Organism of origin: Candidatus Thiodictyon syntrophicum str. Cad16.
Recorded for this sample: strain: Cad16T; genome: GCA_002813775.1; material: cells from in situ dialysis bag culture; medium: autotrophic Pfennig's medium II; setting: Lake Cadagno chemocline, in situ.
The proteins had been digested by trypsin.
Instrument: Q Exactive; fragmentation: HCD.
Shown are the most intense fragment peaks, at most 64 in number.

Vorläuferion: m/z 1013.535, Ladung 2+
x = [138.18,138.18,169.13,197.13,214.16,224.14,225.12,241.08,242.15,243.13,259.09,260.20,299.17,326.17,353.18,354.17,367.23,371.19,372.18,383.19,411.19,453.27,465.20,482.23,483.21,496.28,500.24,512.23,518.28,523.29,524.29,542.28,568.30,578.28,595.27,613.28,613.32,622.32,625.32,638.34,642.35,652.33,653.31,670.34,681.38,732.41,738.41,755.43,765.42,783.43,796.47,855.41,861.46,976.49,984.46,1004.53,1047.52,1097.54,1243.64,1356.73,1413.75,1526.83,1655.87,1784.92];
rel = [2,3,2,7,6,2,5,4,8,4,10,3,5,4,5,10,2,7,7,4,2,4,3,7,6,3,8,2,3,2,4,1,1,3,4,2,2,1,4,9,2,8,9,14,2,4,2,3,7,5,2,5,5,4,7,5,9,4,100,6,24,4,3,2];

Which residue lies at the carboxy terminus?
Residue: lysine (K).

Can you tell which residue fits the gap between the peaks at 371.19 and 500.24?
The residue matching the gap of 129.05 is glutamate (E), residue mass 129.04.

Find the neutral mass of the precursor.
2025.055 Da, obtained as 2 × (m/z − 1.00728).

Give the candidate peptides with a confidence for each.
* QLEELGIPVADETIEELK [99%]

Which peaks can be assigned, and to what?
y11	1243.64
y13	1413.75
b6	670.34
internal-EE	259.09
b3-NH3	354.17
b6-NH3	653.31
y9	1047.52
b6-H2O	652.33
b2	242.15
b4	500.24
b4-H2O	482.23
b7-H2O	765.42
internal-LEE	372.18
b3	371.19
internal-PV	197.13
b4-NH3	483.21
y12	1356.73
a2	214.16
b2-NH3	225.12
b7	783.43
y7	861.46
p-H2O++	1004.53
b3-H2O	353.18
y6	732.41
internal-PVAD	383.19
y14	1526.83
internal-EE-H2O	241.08
internal-LE	243.13
y8	976.49
a7	755.43
y2	260.20
y15	1655.87
y4	518.28
b2-H2O	224.14
internal-PV-CO	169.13
internal-GIPV	367.23
internal-PVADE	512.23
b5	613.32
internal-PVADET	613.28
a6	642.35
y16	1784.92
y11++	622.32

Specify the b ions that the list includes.
b2, b3, b4, b5, b6 and b7.

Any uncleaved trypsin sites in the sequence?
No.